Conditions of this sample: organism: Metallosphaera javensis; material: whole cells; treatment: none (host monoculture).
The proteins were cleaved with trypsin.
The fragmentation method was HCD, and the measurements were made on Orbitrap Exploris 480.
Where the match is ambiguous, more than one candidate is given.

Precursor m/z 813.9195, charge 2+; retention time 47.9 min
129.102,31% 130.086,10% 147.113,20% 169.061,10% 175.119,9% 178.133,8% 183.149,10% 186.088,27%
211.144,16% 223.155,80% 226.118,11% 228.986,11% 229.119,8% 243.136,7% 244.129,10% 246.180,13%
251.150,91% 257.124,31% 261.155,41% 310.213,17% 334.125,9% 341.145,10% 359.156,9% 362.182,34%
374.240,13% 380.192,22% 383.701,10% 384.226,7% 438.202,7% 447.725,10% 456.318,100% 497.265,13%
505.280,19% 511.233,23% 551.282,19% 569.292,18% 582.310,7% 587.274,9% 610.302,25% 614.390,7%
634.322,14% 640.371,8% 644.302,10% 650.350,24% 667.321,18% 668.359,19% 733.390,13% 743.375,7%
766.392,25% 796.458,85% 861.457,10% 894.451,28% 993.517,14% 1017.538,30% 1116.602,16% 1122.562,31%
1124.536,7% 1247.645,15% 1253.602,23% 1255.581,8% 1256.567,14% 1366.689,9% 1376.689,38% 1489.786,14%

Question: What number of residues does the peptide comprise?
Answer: 14 residues.

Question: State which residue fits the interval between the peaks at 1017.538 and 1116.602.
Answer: Measured gap 99.064 versus residue mass 99.068: a match to valine (V).

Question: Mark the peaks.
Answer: 147.113 -> y1, 261.155 -> y2, 374.240 -> y3, 505.280 -> y4, 634.322 -> y5, 733.390 -> y6, 861.457 -> y7, 1017.538 -> y9, 1116.602 -> y10, 1247.645 -> y11, 1376.689 -> y12, 1489.786 -> y13, 251.150 -> b2, 380.192 -> b3, 511.233 -> b4, 610.302 -> b5, 667.321 -> b6, 766.392 -> b7, 383.701 -> b7^2+, 894.451 -> b8, 447.725 -> b8^2+, 993.517 -> b9, 497.265 -> b9^2+, 1122.562 -> b10, 1253.602 -> b11, 1366.689 -> b12, 129.102 -> y1-18, 130.086 -> y1-17, 244.129 -> y2-17, 362.182 -> b3-18, 223.155 -> a2, 582.310 -> a5, 229.119 -> int VE, 243.136 -> int LE, 384.226 -> int VGVQ

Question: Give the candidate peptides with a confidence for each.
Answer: HLEMVGVQVEMINK 99%